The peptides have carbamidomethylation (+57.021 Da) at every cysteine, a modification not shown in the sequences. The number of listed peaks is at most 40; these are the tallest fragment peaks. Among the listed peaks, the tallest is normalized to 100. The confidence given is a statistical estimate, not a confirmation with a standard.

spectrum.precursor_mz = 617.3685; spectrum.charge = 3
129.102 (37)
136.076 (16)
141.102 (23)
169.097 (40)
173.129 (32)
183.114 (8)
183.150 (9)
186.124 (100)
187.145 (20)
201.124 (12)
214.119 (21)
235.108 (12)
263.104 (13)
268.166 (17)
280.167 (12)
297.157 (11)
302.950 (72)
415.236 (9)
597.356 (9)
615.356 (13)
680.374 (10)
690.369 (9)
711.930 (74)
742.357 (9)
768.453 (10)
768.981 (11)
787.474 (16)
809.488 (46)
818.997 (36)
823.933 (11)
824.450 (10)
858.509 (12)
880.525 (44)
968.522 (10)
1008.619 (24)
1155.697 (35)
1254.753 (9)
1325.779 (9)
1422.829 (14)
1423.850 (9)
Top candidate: NVTLPAVFKAPIRPDIV
Probability: 99%
Lower-ranked matches: -
PTMs: none
Elemental formula: C87H144N22O22
Intensity explained: 64%
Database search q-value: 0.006
From protein: Large ribosomal subunit protein uL4 (RPL4, P36578)
Location: 21-37
Organism: Homo sapiens
Cleavage: one end was not made by the enzyme
Ion assignments: 809.488: y7 | 880.525: y8 | 1008.619: y9 | 1155.697: y10 | 1254.753: y11 | 1325.779: y12 | 1422.829: y13 | 711.930: y13++ | 818.997: y15++ | 214.119: b2 | 297.157: b3-H2O | 858.509: b16-NH3++ | 186.124: a2 | 141.102: int. PA-CO | 169.097: int. PA | 173.129: int. VT-CO | 183.114: int. VT-H2O | 201.124: int. VT | 268.166: int. PAV | 415.236: int. PAVF

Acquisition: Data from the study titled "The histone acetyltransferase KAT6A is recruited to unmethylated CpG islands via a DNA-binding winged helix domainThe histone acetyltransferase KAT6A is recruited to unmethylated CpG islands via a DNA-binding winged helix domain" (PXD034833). Organism of origin: Homo sapiens. Experimental condition: strain: HEK293; material: cells; extract: FLAG immunoprecipitation. Digestion protease: trypsin. Instrument = Q Exactive HF; fragmentation = HCD.